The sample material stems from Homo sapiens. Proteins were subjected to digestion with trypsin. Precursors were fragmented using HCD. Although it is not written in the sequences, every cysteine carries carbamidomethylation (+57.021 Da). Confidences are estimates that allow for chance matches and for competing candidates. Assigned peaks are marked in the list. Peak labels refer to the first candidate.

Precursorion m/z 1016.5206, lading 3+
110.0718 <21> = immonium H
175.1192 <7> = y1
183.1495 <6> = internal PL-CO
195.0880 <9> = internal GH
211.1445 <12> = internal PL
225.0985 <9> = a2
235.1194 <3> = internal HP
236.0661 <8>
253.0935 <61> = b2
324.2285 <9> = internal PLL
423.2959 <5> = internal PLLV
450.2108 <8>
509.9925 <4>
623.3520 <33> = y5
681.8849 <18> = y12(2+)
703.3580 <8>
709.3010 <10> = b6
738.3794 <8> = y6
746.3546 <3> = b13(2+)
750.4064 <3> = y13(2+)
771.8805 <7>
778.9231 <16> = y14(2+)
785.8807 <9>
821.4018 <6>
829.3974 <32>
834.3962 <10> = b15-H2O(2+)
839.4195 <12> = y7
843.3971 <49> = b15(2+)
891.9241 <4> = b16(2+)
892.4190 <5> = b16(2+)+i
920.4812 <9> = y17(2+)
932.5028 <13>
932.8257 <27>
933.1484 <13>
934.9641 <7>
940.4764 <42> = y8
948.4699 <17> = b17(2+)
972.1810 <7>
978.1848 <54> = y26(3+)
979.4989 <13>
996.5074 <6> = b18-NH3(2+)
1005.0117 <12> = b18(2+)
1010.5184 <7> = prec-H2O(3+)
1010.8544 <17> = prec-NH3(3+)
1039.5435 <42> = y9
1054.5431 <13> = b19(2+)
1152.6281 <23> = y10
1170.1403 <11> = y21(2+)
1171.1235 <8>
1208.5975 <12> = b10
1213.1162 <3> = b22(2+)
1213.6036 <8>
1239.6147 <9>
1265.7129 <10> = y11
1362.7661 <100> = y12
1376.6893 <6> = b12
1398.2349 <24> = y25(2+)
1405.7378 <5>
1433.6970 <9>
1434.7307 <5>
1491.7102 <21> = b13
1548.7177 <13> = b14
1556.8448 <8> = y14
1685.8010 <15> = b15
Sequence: DHPLMDRPVFPADGHPLLVTTDTAYLR
ID confidence: 99%
Modified residues: none
Molecular formula: C137H211N37O40S
Monoisotopic mass: 3046.5335 Da
Mass error: +2.1 ppm
Matched intensity: 79%
Source protein: Semaphorin-4F (SEMA4F, O95754)
Organism: Homo sapiens
Stretches of unproven order: P3-D6, R7-F10, P11-A12, T23-L26